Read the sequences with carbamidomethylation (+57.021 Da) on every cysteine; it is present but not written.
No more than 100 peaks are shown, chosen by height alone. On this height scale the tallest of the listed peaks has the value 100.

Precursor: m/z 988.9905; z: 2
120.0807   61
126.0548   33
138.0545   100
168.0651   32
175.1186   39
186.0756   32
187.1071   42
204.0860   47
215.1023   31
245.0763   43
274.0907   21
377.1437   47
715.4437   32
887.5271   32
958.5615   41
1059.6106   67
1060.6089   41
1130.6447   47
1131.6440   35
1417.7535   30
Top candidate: DVDETGTEATAATGVATVIR
Est. probability: 0.90
Not ruled out: none
Calculated mass: 1975.9698 Da
Matched intensity: 56%
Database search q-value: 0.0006
Protein's organism: Rattus norvegicus
Residues whose order the peaks leave open: D1-V2, D3-T5, G6-E8, A12-T13, G14-I19
Fragment annotation:
175.1186 y1
187.1071 a2
215.1023 b2
245.0763 int DE
715.4437 y7
887.5271 y9
958.5615 y10
1059.6106 y11
1060.6089 y11 iso1
1130.6447 y12
1131.6440 y12 iso1
1417.7535 y15

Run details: Organism: Rattus norvegicus. Experimental condition: method: nanoLC-MS/MS, data-dependent acquisition, label-free. Cleaved with trypsin.